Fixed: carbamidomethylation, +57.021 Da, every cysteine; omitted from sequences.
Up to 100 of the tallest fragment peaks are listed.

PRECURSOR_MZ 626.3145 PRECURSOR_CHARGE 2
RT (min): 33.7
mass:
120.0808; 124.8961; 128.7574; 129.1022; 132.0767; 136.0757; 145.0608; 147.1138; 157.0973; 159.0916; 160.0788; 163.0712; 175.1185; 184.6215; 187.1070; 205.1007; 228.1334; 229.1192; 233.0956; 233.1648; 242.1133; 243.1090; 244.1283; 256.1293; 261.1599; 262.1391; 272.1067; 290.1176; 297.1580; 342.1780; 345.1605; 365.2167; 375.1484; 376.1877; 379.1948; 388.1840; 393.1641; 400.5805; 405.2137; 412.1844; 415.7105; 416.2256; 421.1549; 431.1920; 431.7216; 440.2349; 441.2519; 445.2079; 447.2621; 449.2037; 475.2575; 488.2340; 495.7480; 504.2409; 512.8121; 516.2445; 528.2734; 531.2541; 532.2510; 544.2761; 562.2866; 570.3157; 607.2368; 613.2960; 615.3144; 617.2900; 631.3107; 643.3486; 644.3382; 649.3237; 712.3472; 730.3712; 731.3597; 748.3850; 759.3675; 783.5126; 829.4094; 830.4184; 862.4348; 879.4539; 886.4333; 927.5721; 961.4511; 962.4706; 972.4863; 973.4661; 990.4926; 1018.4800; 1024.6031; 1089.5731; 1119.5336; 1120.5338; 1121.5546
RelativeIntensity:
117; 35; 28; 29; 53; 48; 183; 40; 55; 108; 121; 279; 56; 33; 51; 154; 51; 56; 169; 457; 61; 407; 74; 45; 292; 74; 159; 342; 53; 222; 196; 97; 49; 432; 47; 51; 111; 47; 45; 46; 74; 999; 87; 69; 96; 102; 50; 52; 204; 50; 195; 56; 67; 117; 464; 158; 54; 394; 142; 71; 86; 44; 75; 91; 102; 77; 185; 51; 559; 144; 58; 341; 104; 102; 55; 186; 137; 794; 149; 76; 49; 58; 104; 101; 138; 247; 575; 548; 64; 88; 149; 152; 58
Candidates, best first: {"IFDVSSVNQVGS": "firm, 99%"}
Modified residues: none
Elemental formula: C54H86N14O20
Bonds covered: 9 of 11
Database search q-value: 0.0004
Protein: Heme-binding protein A (hbpA, A0A0D8FTQ9)
Protein positions: 145-156
Measured neutral mass: 1250.614 Da
Peak annotations: 990.4926: b9; 233.1648: a2; 376.1877: b3; 730.3712: b7-H2O; 261.1599: b2; 163.0712: y2; 973.4661: b9-NH3; 342.1780: internal VNQ; 447.2621: a4; 475.2575: b4; 631.3107: b6-H2O; 145.0608: y2-H2O; 1120.5338: y11-H2O; 862.4348: b8; 649.3237: b6; 972.4863: b9-H2O; 504.2409: y5; 120.0808: immonium F; 748.3850: b7; 1089.5731: b10; 562.2866: b5; 244.1283: y3-H2O; 262.1391: y3; 544.2761: b5-H2O; 759.3675: y8-H2O; 388.1840: internal SSVN; 449.2037: internal FDVS

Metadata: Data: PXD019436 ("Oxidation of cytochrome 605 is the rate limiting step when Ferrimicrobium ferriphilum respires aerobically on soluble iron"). Source organism: Ferrimicrobium acidiphilum DSM 19497. The sample: strain: DSM 19497; material: cells. Digestion: trypsin. Fragment spectra were generated by HCD and measured on Orbitrap Fusion.